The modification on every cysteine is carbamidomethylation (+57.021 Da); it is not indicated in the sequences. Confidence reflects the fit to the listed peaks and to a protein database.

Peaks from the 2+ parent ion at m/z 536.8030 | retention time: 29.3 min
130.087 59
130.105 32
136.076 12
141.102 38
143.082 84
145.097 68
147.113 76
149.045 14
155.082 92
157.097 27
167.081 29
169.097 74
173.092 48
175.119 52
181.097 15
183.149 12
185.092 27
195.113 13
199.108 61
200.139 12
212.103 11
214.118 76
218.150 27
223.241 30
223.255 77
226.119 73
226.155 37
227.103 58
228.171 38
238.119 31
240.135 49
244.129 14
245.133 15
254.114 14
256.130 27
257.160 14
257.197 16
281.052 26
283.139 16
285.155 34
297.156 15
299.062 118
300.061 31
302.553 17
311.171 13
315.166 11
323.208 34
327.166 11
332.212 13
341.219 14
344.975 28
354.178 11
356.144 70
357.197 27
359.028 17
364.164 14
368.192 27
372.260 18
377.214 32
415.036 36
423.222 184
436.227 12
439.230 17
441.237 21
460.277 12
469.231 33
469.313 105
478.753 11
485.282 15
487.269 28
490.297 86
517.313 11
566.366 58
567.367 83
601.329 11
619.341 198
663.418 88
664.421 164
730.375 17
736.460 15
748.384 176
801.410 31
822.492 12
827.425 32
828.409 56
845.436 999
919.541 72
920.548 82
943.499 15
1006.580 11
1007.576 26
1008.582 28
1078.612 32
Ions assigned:
- y1, 175.12
- int(PE-CO), 199.11
- int(KP), 226.16
- int(PE), 227.10
- b2, 228.17
- int(PEE), 356.14
- y3, 377.21
- y7^2+, 423.22
- b8-NH3^2+, 441.24
- int(PEEL), 469.23
- y8-NH3^2+, 478.75
- y8^2+, 487.27
- y4, 490.30
- y5-H2O, 601.33
- y5, 619.34
- y6-H2O, 730.38
- y6, 748.38
- y7-H2O, 827.43
- y7-NH3, 828.41
- y7, 845.44
Candidate peptides: {"VKPEELTTR": "high, 99%"}
Formula: C46H81N13O16
Theoretical neutral mass: 1071.5924 Da
Precursor mass error: -0.9 ppm
Bond coverage: 7 of 8
Source protein: Alanine--tRNA ligase (KK1_034049, A0A151RPK7)
Residues whose order the peaks leave open: none

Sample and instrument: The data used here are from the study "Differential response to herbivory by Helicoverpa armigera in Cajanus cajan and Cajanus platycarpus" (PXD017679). This one is from Cajanus cajan. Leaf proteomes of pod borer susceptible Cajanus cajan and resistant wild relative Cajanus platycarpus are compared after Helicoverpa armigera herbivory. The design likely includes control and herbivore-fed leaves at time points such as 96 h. The sample: material: leaf. Digestion protease: trypsin. The measurements were made on Q Exactive HF.